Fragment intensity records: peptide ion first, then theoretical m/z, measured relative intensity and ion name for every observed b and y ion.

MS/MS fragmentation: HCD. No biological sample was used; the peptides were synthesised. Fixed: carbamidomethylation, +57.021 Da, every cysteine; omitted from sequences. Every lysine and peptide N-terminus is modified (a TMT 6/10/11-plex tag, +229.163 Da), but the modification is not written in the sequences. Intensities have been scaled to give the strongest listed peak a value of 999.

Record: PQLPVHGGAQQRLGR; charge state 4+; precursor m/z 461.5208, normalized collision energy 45
175.119 166 y1
232.140 89 y2
327.223 22 b1
345.224 89 y3
360.532 33 y10 3+
414.744 11 y7 2+
443.254 44 y8 2+
455.282 999 b2
471.765 244 y9 2+
540.294 78 y10 2+
568.366 455 b3
589.829 11 y11 2+
638.355 22 y12 2+
665.418 55 b4
764.487 44 b5
885.501 11 y8
942.523 33 y9

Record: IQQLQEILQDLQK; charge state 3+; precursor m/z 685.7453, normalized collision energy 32
252.671 30 y2 2+
309.213 20 y3 2+
343.254 40 b1
376.276 549 y1
430.756 50 y5 2+
471.313 90 b2
487.298 140 y6 2+
504.334 709 y2
599.371 340 b3
617.418 400 y3
712.456 400 b4
732.445 599 y4
840.514 280 b5
860.504 460 y5
969.557 999 b6
973.588 240 y6
1082.641 509 b7
1086.672 30 y7
1195.725 190 b8
1215.715 30 y8
1323.783 20 b9
1438.810 40 b10

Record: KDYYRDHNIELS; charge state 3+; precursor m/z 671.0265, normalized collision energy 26
106.050 105 y1
219.134 316 y2
294.218 53 b1 2+
351.731 842 b2 2+
592.845 53 b5 2+
650.359 999 b6 2+
702.455 105 b2
712.362 210 y6
718.888 158 b7 2+
775.909 316 b8 2+
832.451 263 b9 2+
896.973 736 b10 2+
1309.617 105 y10

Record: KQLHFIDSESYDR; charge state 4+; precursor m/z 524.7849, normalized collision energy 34
175.119 140 y1
290.146 30 y2
322.548 240 b4 3+
358.247 40 b2 2+
371.571 140 b5 3+
409.266 30 b6 3+
414.789 220 b3 2+
447.608 230 b7 3+
453.209 50 y3
476.619 30 b8 3+
483.318 999 b4 2+
519.633 20 b9 3+
540.241 180 y4
548.643 10 b10 3+
556.853 240 b5 2+
613.395 30 b6 2+
669.284 50 y5
670.908 60 b7 2+
756.316 110 y6
871.343 190 y7
984.427 40 y8